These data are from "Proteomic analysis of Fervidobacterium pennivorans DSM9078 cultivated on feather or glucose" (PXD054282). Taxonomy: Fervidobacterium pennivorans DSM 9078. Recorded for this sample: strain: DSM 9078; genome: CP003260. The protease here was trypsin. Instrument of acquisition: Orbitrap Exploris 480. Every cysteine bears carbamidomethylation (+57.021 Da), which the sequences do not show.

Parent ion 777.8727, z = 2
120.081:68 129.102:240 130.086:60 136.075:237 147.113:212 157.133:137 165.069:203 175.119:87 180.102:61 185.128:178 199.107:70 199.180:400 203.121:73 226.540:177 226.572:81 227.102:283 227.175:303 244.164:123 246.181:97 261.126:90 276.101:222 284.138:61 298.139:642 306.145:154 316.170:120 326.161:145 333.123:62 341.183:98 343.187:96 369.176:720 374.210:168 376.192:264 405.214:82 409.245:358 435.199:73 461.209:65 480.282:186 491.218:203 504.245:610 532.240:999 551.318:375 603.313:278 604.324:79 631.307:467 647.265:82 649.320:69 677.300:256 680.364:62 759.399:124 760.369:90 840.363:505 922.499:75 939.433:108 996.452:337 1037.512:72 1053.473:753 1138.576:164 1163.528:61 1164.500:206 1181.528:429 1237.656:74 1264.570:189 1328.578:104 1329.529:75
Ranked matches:
#1 LIM[Oxidation]QGGVYWDNSR 99%
Modified residues: oxidation on M3
Chemical formula: C68H103N19O21S
Monoisotopic mass: 1553.7297 Da
Mass error: +0.8 ppm
Explained intensity: 35%
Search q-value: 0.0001
Residues whose order the peaks leave open: N11-S12
Matched peaks: Y immonium (136.075) | y1 (175.119) | a2 (199.180) | b2 (227.175) | internal M[Oxidation]QG (333.123) | b3 (374.210) | y3 (376.192) | y7-H2O++ (461.209) | y4 (491.218) | y5 (677.300) | y6 (840.363) | y7 (939.433) | y8 (996.452) | y9 (1053.473) | y10-H2O (1163.528) | y10-NH3 (1164.500) | y10 (1181.528) | y11-CH4SO (1264.570) | y11 (1328.578)